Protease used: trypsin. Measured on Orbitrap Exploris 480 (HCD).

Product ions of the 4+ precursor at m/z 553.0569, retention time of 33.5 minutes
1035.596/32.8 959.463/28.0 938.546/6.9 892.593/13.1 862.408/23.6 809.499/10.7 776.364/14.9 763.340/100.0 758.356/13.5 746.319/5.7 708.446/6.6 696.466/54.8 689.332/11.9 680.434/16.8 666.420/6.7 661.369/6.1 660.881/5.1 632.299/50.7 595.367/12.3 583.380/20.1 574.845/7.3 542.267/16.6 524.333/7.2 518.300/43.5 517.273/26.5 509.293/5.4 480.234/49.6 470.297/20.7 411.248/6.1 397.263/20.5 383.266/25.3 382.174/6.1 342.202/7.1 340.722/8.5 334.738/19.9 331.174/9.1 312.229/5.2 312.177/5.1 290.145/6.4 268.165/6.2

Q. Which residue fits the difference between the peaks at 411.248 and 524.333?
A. The step is 113.085; leucine or isoleucine (L/I) has residue mass 113.084 and matches it.

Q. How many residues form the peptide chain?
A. 20 residues in total.

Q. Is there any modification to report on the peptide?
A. No modification to report.

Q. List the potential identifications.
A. ARAENFSLATLPETLALVHR
Conf.: secure

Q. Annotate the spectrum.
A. 312.177 (y2 +HR); 411.248 (y3 +V); 524.333 (y4 +L); 595.367 (y5 +A); 708.446 (y6 +L); 809.499 (y7 +T); 938.546 (y8 +E); 1035.596 (y9 +P); 518.300 (y9^2); 574.845 (y10^2 +L); 660.881 (y12^2 +AT); 661.369 (y18^3); 542.267 (b5); 689.332 (b6 +F); 776.364 (b7 +S); 509.293 (y9-18^2); 758.356 (b7-18)
Likely interfering peptide: LLKDLLPVMDNLDR (3+), giving 290.145 (y2); 470.297 (b4); 517.273 (y4); 583.380 (b5); 632.299 (y5); 696.466 (b6); 763.340 (y6); 862.408 (y7); 959.463 (y8)